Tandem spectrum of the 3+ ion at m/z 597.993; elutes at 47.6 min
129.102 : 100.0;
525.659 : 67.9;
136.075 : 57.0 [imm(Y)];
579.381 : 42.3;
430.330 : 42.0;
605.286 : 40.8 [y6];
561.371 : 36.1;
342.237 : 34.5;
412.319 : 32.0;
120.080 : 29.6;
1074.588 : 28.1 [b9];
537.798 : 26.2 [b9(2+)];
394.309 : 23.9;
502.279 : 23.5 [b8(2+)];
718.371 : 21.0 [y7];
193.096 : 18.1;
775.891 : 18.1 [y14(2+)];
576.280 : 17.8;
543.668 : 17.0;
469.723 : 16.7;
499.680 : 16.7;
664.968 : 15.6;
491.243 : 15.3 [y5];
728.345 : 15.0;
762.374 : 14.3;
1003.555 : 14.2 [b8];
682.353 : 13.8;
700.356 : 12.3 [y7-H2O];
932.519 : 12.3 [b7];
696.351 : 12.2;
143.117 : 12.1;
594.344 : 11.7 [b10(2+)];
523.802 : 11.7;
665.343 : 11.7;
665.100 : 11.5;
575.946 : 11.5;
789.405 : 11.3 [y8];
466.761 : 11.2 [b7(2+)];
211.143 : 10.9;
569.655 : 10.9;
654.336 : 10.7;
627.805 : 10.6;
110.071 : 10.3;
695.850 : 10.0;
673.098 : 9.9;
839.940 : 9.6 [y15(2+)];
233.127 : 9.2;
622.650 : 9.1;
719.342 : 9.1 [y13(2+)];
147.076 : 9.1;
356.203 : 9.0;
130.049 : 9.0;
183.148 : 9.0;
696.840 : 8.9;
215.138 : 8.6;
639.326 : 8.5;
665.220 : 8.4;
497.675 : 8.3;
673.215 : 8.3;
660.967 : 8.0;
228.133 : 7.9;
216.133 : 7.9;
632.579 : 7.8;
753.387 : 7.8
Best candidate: IKLREYEAALNSKDAA - near certain
Mods: none; Chemical formula: C78H130N22O26; Bond coverage: 8 of 15; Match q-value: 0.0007; Measured neutral mass: 1790.957 Da

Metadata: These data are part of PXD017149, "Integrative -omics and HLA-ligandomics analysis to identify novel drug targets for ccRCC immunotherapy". Source organism: Homo sapiens. Experimental condition: material: tumor tissue; clinical group: clear cell renal cell carcinoma; extract: HLA class II peptides (Tü39 and L243 immunoprecipitation). No digest: the peptides were measured without adding a protease. These are HCD spectra acquired on LTQ Orbitrap.